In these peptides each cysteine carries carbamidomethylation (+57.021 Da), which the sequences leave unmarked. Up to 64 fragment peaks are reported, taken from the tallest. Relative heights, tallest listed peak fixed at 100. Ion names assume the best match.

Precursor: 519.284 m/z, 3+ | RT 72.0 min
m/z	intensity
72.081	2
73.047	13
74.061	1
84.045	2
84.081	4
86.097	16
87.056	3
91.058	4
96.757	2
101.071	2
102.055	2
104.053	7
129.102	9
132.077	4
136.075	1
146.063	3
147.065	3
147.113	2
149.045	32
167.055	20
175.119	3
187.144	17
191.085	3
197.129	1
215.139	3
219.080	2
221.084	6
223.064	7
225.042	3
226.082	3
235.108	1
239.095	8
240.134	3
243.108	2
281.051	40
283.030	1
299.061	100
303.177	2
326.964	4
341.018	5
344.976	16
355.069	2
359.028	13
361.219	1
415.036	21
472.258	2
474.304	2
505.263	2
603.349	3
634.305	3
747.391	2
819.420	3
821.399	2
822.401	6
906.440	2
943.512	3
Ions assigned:
* 72.081 = imm(V)
* 74.061 = y(1)²⁺
* 84.045 = imm(E-H2O)
* 84.081 = imm(K-NH3)
* 86.097 = imm(L/I)
* 87.056 = a(1)
* 101.071 = imm(Q)
* 102.055 = imm(E)
* 129.102 = y(1)-H2O
* 147.113 = y(1)
* 226.082 = b(2)-NH3
* 243.108 = b(2)
* 472.258 = y(8)²⁺
* 505.263 = y(4)
* 634.305 = y(5)
* 747.391 = y(6)
* 943.512 = y(8)
First choice: NQIEKPVIETQEK (prob. 0.90)
Modifications: none | Elemental formula: C67H114N18O24 | Intensity explained: 14% | From protein: Spliceosome-associated protein CWC27 homolog (TRIADDRAFT_27830, B3S110) | Protein positions: 280-292 | Observed mass: 1554.830 Da
Probable co-eluting peptide: MSSEEIVSR [z=2] - y(1) 175.119, b(2) 219.080, y(3) 361.219, y(4) 474.304, y(5) 603.349, y(7) 819.420

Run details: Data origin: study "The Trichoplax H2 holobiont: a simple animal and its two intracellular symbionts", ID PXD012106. organism=Trichoplax sp. H2. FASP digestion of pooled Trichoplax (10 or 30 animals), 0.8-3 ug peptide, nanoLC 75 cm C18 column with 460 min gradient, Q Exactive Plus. Sample details: material: whole animals. Protease: trypsin. Note that fragmentation was by HCD.